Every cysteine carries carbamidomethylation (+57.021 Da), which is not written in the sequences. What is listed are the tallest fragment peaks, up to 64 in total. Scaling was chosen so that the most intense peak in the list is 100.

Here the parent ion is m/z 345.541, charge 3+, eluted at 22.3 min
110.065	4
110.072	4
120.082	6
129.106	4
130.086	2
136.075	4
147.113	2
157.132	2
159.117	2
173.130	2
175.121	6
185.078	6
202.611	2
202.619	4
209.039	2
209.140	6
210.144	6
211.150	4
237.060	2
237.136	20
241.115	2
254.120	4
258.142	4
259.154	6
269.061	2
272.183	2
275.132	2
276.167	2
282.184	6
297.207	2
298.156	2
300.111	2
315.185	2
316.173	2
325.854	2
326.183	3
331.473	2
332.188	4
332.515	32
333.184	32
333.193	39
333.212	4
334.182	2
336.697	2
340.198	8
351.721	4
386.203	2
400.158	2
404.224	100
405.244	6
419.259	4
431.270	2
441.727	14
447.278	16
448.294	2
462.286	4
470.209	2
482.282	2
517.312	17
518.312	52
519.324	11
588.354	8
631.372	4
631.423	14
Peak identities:
175.121 → y1 +R
276.167 → y2 +T
333.193 → y3 +G
404.224 → y4 +A
202.619 → y4++
517.312 → y5 +I
259.154 → y5++
588.354 → y6 +A
237.136 → b2 +HV
334.182 → b3 +P
447.278 → b4 +I
518.312 → b5 +A
351.721 → b7++ +IA
315.185 → y3-H2O
386.203 → y4-H2O
110.065 → b2-H2O++
316.173 → b3-H2O
209.140 → a2
211.150 → int. PI
282.184 → int. PIA
110.072 → imm(H)
519.324 → b5 13C
Potential peptides:
  HVPIAIAGTR (confident)
Modifications: none
Chemical formula: C46H79N15O12
Bonds covered: 8 of 9
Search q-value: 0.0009
Observed mass: 1033.601 Da
Order not fixed by the main ion series: H1-V2

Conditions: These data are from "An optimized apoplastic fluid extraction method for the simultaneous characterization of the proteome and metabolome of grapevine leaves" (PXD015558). Sample source (organism): Vitis vinifera. Apoplastic fluid from vacuum-infiltrated leaves; proteins precipitated with ammonium acetate in methanol, separated by 1D gel into two fractions, in-gel trypsin digestion; nanoLC425 Eksigent coupled to a TripleTOF 6600, search against NCBI Vitis vinifera. Enzyme used for proteolysis: trypsin. The peptides were measured on TripleTOF 6600.